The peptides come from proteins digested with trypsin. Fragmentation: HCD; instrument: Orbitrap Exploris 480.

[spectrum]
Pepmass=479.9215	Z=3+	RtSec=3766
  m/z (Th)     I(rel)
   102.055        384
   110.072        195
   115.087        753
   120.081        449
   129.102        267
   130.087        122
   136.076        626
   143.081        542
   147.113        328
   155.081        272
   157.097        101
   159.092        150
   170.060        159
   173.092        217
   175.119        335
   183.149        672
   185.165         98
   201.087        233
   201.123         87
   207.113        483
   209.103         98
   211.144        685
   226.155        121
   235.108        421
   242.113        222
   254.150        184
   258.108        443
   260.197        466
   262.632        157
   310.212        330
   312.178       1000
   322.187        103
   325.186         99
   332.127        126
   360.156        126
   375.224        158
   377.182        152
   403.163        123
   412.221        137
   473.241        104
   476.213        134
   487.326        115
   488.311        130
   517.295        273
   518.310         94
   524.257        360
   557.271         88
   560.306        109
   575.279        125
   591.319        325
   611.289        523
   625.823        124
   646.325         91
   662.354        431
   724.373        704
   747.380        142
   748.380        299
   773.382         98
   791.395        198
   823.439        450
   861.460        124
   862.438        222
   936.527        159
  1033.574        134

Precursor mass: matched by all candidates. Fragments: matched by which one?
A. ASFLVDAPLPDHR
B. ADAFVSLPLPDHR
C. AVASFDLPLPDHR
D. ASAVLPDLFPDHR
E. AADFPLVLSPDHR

The answer is E, AADFPLVLSPDHR. Ion matches (b and y): 4 for A, 7 for B, 4 for C, 4 for D and 13 for E.

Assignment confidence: confident, 99%
Fragment assignments: 110.07 imm(H) | 115.09 a2 | 120.08 imm(F) | 143.08 b2 | 175.12 y1 | 258.11 b3 | 262.63 y4²⁺ | 310.21 PLV internal | 312.18 y2 | 360.16 DFP internal | 412.22 y7²⁺ | 473.24 DFPL internal | 517.30 y9²⁺ | 524.26 y4 | 611.29 y5 | 724.37 y6 | 823.44 y7 | 936.53 y8 | 1033.57 y9